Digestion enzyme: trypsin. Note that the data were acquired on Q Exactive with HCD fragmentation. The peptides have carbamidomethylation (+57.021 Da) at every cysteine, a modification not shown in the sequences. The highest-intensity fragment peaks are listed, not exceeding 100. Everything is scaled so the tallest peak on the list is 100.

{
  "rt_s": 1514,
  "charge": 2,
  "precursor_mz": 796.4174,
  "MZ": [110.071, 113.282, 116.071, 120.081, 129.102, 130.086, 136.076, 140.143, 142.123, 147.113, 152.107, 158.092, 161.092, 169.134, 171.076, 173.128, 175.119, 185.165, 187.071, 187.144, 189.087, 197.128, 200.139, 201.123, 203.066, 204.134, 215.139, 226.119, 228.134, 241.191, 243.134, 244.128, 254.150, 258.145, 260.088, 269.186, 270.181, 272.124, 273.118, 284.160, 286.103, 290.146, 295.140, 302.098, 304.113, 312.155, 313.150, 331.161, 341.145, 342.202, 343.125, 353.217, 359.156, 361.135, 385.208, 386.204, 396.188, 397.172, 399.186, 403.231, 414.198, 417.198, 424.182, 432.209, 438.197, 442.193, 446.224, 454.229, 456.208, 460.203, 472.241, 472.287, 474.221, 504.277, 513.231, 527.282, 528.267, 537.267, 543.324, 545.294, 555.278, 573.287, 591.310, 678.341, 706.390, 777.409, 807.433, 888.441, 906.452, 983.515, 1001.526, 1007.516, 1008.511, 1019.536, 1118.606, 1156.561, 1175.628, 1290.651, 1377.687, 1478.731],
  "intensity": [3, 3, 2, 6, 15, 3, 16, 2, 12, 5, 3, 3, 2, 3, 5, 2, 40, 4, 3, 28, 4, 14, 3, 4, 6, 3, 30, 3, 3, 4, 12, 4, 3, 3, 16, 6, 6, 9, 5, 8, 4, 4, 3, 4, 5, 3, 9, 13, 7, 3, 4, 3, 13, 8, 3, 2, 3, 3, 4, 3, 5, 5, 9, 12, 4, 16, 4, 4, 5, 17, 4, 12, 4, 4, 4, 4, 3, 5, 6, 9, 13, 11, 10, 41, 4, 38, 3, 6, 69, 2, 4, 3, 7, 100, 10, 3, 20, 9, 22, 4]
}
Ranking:
1. ITSDGVIEVSSTLDR	99%
Modifications: none | Monoisotopic mass: 1590.8101 Da | Mass error: +6.4 ppm | Explained intensity: 68% | Cleavages seen: 14 of 14 | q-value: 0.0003 | Order not shown by the fragments: none
Interpreted peaks: 1019.536 is y9 | 906.452 is y8 | 678.341 is y6 | 175.119 is y1 | 777.409 is y7 | 215.139 is b2 | 187.144 is a2 | 1377.687 is y13 | 1175.628 is y11 | 260.088 is int SDG | 197.128 is b2-H2O | 555.278 is b6-H2O | 359.156 is int SDGV | 243.134 is int IE | 573.287 is b6 | 591.310 is y5 | 1118.606 is y10 | 545.294 is a6 | 272.124 is int DGV | 1290.651 is y12 | 284.160 is b3-H2O | 361.135 is int TSDG | 888.441 is y8-H2O | 270.181 is int GVI | 203.066 is int SD | 456.208 is b5-H2O | 171.076 is int TS-H2O | 304.113 is int TSD | 417.198 is b4 | 273.118 is y2-NH3 | 286.103 is int TSD-H2O | 504.277 is y4 | 474.221 is b5 | 1478.731 is y14 | 399.186 is b4-H2O | 290.146 is y2 | 446.224 is a5 | 189.087 is int TS | 403.231 is y3 | 158.092 is y1-NH3 | 385.208 is int DGVI | 342.202 is int VIE | 386.204 is y3-NH3 | 161.092 is int TS-CO